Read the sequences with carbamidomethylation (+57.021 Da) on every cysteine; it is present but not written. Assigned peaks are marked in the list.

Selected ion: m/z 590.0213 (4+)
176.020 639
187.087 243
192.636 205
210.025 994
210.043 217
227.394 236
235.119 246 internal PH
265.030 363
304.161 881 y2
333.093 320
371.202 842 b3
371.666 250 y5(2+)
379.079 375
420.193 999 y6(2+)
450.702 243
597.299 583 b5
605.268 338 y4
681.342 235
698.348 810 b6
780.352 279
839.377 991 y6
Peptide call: RVDPETWQEVYDPHWDER
P(correct): 90%
Alternatives: none found
Mods: none; Chemical formula: C105H145N29O34; Theoretical neutral mass: 2356.0509 Da; Precursor mass error: +2.2 ppm; Explained intensity: 58%; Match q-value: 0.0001; Observed mass: 2356.056 Da; Order not shown by the fragments: R1-D3, P4-E5, W7-D12, W15-D16, E17-R18

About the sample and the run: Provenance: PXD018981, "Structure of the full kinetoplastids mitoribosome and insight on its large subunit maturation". The study covers Leishmania tarentolae and Trypanosoma cruzi cruzi. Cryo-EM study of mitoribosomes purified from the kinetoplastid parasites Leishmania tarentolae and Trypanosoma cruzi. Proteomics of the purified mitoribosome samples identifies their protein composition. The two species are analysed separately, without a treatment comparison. Peptides were generated by digestion with trypsin. Measured on Q Exactive.